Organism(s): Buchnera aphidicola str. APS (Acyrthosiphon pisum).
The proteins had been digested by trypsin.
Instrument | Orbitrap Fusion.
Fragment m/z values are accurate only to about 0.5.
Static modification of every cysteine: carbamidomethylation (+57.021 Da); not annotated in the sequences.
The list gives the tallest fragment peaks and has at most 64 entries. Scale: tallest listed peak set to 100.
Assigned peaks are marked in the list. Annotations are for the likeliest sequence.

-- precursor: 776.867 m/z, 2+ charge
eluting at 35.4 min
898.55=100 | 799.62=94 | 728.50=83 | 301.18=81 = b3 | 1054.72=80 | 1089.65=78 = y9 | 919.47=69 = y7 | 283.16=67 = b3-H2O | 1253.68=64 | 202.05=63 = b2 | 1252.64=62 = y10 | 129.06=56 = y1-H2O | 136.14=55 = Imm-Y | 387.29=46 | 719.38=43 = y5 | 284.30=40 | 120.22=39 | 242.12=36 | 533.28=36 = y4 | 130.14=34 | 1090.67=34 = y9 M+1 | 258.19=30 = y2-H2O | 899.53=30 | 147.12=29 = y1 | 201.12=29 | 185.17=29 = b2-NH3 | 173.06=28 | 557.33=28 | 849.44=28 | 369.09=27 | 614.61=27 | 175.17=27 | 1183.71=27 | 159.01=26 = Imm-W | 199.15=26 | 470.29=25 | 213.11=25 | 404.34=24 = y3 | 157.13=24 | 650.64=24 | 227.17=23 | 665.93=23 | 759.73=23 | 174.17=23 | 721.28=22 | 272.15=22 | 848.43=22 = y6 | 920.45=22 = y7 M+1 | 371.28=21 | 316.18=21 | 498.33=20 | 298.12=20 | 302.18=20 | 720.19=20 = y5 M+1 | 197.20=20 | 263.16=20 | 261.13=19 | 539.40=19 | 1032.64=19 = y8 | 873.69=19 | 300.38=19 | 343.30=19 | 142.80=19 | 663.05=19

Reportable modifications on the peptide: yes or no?
No modifications to list.

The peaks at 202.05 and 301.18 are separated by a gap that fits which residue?
The distance between the peaks is 99.13, which fits the residue mass of valine (V), 99.07.

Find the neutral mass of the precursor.
1551.719 Da, obtained as 2 × (m/z − 1.00728).

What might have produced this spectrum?
NSVYGLAEWEQEK
Est. probability: 0.99
Runners-up: none

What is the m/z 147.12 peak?
The peak at m/z 147.12 is assigned to y1, which represents the last residue (K), charge 1+.